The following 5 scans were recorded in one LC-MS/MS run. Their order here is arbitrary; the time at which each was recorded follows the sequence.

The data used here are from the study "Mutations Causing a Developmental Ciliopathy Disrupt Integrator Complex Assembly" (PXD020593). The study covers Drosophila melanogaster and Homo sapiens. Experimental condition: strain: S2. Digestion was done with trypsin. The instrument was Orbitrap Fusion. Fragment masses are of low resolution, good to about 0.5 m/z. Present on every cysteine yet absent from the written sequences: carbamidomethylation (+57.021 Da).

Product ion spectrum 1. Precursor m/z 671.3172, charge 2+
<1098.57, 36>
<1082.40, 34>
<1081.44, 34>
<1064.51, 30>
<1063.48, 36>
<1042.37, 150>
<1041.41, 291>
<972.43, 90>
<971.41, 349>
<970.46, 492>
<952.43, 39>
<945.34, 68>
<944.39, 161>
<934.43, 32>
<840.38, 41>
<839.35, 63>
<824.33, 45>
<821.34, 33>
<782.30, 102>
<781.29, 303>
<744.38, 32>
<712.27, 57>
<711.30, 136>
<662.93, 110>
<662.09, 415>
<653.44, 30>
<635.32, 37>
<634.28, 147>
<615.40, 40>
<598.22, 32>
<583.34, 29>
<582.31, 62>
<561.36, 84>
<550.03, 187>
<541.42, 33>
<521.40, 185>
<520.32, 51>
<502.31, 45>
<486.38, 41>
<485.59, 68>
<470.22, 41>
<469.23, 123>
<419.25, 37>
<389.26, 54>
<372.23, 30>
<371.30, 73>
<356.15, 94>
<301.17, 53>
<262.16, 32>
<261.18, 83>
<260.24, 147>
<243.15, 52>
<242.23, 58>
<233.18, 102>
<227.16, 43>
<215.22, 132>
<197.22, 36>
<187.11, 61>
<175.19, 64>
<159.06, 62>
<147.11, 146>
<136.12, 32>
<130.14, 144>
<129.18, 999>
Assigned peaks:
Imm-Y: 136.12
a2: 159.06
y1: 175.19
b2: 187.11
b3: 301.17
y3: 419.25
y4-H2O: 502.31
y4: 520.32
y8^2: 521.40
b5: 561.36
y5: 634.28
y5 iso1: 635.32
parent-H2O^2: 662.09
y6: 781.29
y6 iso1: 782.30
y7: 944.39
y7 iso1: 945.34
y8: 1041.41
y8 iso1: 1042.37
Candidate: ADNPYFNTMIR (99%)
RT (min): 23.0

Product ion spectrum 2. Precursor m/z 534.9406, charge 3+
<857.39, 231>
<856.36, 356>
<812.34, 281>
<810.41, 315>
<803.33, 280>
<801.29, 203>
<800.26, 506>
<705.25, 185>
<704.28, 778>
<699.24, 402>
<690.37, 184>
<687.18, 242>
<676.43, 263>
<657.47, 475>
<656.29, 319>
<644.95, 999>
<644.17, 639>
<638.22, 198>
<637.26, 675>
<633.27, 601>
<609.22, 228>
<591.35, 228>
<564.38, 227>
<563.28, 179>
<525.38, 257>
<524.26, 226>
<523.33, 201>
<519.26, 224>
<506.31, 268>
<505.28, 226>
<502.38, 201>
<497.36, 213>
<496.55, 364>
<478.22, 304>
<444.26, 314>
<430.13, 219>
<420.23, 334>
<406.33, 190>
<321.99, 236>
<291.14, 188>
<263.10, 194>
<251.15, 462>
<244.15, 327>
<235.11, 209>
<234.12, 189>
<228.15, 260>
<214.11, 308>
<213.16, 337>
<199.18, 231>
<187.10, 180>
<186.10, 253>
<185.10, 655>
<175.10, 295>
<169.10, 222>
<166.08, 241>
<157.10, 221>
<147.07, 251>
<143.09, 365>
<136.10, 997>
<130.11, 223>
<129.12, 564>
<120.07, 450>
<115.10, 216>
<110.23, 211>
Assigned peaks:
Imm-Y: 136.10
y1-H2O: 157.10
y1: 175.10
b4^2: 234.12
y3: 420.23
y4: 519.26
b5: 524.26
y5: 633.27
b6: 637.26
b6 iso1: 638.22
y6: 704.28
y6 iso1: 705.25
b7: 800.26
b7 iso1: 801.29
y7: 803.33
Candidate: HESLGLYVANVMNR (99%)
RT (min): 23.4

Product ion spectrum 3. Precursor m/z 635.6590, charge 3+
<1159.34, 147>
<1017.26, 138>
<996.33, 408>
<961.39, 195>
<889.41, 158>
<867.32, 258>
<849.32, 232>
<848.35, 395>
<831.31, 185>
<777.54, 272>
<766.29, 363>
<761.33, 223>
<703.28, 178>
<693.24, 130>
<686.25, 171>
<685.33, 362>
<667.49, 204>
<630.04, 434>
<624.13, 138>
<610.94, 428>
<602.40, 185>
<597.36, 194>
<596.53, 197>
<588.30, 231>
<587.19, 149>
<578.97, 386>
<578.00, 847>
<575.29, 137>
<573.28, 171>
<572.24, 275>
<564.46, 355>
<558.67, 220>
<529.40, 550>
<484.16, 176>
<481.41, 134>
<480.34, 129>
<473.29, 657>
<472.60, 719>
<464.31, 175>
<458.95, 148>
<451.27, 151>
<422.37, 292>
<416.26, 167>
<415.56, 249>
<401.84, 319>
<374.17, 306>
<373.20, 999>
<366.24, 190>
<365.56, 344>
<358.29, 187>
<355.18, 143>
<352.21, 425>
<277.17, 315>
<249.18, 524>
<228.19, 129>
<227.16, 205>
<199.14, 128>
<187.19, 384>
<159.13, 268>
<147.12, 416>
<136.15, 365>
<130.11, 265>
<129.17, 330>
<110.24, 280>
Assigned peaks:
Imm-H: 110.24
y1-H2O: 129.17
Imm-Y: 136.15
y1: 147.12
a2 or y3^2: 187.19
b3: 352.21
y3-H2O: 355.18
y3: 373.20
y3 iso1: 374.17
b4: 451.27
b8^2: 472.60
y8^2: 481.41
y4-NH3: 484.16
b9^2: 529.40
y14^3: 564.46
y5: 572.24
b15^3: 587.19
b10^2: 610.94
parent-H2O^3: 630.04
b11^2: 667.49
y6: 685.33
y6 iso1: 686.25
b6: 693.24
b12^2: 703.28
y13^2: 777.54
y7-NH3: 831.31
y7: 848.35
y7 iso1: 849.32
y8: 961.39
Candidate: DVHVQNHNLYIAQPEK (99%)
RT (min): 15.4

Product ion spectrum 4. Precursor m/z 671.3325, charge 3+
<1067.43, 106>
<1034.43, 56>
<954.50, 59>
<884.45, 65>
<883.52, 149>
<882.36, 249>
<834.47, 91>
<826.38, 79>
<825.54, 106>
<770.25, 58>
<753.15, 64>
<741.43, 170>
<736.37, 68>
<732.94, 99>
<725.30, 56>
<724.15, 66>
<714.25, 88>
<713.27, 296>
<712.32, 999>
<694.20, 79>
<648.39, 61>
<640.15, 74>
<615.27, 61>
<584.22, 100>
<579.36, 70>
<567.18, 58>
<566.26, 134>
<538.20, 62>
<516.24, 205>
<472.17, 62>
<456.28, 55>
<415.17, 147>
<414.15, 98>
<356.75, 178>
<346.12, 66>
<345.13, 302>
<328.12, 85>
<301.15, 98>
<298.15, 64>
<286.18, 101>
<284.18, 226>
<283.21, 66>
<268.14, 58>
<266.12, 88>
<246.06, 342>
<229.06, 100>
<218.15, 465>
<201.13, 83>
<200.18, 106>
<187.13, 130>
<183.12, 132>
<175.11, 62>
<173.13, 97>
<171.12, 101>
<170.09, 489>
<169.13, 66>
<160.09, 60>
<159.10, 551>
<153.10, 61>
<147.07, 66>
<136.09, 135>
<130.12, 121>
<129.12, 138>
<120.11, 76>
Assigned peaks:
y1-H2O: 129.12
y1: 147.07
Imm-W: 159.10
a2: 218.15
b2-NH3: 229.06
b2: 246.06
y2-H2O or b5^2: 266.12
y2: 284.18
b3-NH3: 328.12
b3: 345.13
y6^2 or y10^3: 356.75
b4-H2O: 414.15
y3: 415.17
y4: 516.24
y5: 615.27
y12^2: 648.39
y6: 712.32
y6 iso1: 713.27
y13^2: 741.43
y7 or y15-H2O^2: 825.54
y15^2: 834.47
y8: 882.36
y8 iso1: 883.52
y10: 1067.43
Candidate: NMVSVWNNGQGIPVTMHK (99%)
RT (min): 23.7

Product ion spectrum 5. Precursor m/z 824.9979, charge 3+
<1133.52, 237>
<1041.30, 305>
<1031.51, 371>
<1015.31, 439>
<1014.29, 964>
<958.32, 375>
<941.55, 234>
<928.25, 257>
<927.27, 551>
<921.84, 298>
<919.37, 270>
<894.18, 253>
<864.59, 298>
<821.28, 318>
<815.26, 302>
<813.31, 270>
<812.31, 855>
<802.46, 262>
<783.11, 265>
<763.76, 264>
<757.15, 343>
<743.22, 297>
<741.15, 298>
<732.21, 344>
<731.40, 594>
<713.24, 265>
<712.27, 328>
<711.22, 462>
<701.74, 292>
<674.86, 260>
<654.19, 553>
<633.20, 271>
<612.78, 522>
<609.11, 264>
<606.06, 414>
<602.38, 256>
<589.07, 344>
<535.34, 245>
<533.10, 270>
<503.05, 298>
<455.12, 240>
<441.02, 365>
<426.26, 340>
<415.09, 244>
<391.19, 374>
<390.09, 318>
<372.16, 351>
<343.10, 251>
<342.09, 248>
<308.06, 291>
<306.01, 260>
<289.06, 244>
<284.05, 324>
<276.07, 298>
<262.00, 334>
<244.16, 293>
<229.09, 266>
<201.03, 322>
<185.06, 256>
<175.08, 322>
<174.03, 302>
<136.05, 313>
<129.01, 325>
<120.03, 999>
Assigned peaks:
Imm-F: 120.03
b1: 174.03
y1: 175.08
y5^2: 284.05
b2 or y2-NH3: 289.06
y2: 306.01
b3: 390.09
y6: 654.19
y7: 711.22
y8: 812.31
y8 iso1: 813.31
y16^2: 815.26
y9: 927.27
y9 iso1: 928.25
y10: 1014.29
y10 iso1: 1015.31
b19^2: 1041.30
Candidate: [+42.0106]-MDTCFFCGAVDLSDTGSSSSMR (99%)
RT (min): 37.1